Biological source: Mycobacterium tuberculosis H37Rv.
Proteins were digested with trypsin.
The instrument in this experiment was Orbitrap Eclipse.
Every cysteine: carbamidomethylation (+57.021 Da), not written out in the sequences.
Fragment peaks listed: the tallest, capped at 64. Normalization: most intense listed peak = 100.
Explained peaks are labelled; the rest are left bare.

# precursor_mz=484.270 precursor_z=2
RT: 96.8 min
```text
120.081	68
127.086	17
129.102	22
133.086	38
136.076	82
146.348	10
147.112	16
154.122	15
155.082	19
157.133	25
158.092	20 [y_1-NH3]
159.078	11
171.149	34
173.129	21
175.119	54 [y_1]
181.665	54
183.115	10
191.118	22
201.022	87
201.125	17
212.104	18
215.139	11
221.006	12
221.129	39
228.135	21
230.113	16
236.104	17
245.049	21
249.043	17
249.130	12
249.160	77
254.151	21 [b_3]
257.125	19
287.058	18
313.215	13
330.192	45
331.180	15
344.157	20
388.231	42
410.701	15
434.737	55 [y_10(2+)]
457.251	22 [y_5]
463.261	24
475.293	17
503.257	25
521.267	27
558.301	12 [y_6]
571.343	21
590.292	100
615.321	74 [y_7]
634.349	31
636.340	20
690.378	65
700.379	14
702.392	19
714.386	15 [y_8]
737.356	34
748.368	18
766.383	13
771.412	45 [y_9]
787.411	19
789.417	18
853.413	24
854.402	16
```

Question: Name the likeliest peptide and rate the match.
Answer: VPGVGTGAPGR (prob. 0.99)
Likely co-fragmented peptide: GATFSDAAAR (2+), giving b_3 230.113, y_4 388.231, y_5 503.257, y_6 590.292, y_7 737.356